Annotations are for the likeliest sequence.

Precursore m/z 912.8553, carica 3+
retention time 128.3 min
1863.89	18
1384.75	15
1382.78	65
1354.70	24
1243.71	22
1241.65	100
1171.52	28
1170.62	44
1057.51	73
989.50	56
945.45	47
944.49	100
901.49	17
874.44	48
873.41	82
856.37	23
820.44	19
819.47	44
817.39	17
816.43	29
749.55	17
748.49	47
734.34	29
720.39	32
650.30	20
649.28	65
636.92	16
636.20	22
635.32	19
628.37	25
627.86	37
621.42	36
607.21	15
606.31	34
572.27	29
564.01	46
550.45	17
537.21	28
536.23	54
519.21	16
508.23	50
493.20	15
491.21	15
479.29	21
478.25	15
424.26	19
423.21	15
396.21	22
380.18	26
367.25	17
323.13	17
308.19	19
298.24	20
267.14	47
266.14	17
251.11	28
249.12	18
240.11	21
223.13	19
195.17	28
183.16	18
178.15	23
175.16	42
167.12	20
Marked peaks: 175.16 (y1), 167.12 (y3^2), 519.21 (y5), 606.31 (y6), 816.43 (y8), 873.41 (y9), 944.49 (y10), 1057.51 (y11), 1170.62 (y12), 1241.65 (y13), 621.42 (y13^2), 1354.70 (y14), 536.23 (b5), 649.28 (b6), 819.47 (b8), 989.50 (b10), 564.01 (b11^2), 627.86 (b12^2), 1382.78 (b13), 508.23 (a5), 720.39 (a7), 748.49 (b14^2 or b7), 856.37 (y9-17 or y25^3), 607.21 (y6 iso1), 650.30 (b6 iso1), 817.39 (y8 iso1), 820.44 (b8 iso1), 945.45 (y10 iso1), 1171.52 (y12 iso1)
Best match: LGVEHLVALGHQQIALLAGPLSSVSAR
Estimated confidence: confident
Modifications: none; Calculated monoisotopic mass: 2735.5446 Da; Precursor error: -0.2 ppm; Share of listed intensity explained: 63%; Bonds covered: 17 of 26; Residues the ladder does not order: L1-H5, V7-A8, L9-G10, P20-L21, S23-V24, S25-A26

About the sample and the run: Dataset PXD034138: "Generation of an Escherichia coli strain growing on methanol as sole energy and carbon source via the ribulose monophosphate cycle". The sample material stems from Escherichia coli. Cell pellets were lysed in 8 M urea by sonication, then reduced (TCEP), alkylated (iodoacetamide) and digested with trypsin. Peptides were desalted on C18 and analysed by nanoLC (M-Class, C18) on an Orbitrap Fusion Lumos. Experimental condition: material: cells. The protein sample was treated with trypsin for digestion. The measurements were made on Orbitrap Fusion Lumos. Fragments were measured at unit resolution, so match them within 0.5 m/z.